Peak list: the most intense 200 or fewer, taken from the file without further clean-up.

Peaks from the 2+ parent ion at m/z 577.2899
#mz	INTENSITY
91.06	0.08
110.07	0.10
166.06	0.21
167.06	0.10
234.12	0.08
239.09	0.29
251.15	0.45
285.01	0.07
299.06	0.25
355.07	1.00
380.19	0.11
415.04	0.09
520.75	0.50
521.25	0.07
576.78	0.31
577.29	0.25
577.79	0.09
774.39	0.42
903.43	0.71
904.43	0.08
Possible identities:
1. IHEGGGSAAQAR | 90%
Modifications: none; Theoretical neutral mass: 1152.5636 Da; Taxon: Pseudomonas aeruginosa; Order not fixed by the main ion series: G4-R12
Peaks accounted for:
* 774.39 = y9+
* 903.43 = y10+
* 520.75 = y11++
* 251.15 = b2+
* 380.19 = b3+
* 577.29 = precursor++
* 110.07 = imm H
* 521.25 = y11++ isotope
* 577.79 = precursor++ isotope

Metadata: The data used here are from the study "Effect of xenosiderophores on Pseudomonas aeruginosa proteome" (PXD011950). Species of origin: Pseudomonas aeruginosa PAO1. Experimental condition: strain: PAO1; material: cell lysate; medium: iron-starvation medium. Protein cleavage by trypsin. Spectrometer: Q Exactive.